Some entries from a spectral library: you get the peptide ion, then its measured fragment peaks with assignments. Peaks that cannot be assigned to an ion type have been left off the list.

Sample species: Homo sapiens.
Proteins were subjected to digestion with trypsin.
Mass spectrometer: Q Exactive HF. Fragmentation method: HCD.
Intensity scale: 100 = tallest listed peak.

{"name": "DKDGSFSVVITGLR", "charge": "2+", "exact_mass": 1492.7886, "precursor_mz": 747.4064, "mz_array": [120.0811, 175.1189, 226.1190, 359.1550, 446.2701, 658.4241, 757.4885, 844.5218, 991.5869, 1078.6191, 1135.6470, 1250.6774], "intensity_array": [57, 33, 79, 31, 31, 43, 25, 60, 22, 39, 47, 100], "ann": ["immonium F", "y1", "b2-H2O", "b3", "y4", "y6", "y7", "y8", "y9", "y10", "y11", "y12"]}
Estimated probability: 99%

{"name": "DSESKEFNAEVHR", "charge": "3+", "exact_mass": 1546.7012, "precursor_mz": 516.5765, "mz_array": [120.0811, 158.0924, 175.0716, 175.1192, 185.0557, 203.0664, 312.1782, 314.0994, 327.1675, 345.1765, 411.2459, 540.2891, 611.3256, 676.2794, 725.3676, 872.4385, 1001.4781], "intensity_array": [100, 10, 73, 82, 22, 26, 49, 10, 14, 11, 74, 54, 32, 11, 25, 28, 26], "ann": ["immonium F", "y1-NH3", "a2", "y1", "b2-H2O", "b2", "y2", "b3-H2O", "internal ESK-H2O", "internal ESK", "y3", "y4", "y5", "b6", "y6", "y7", "y8"]}
Estimated probability: 99%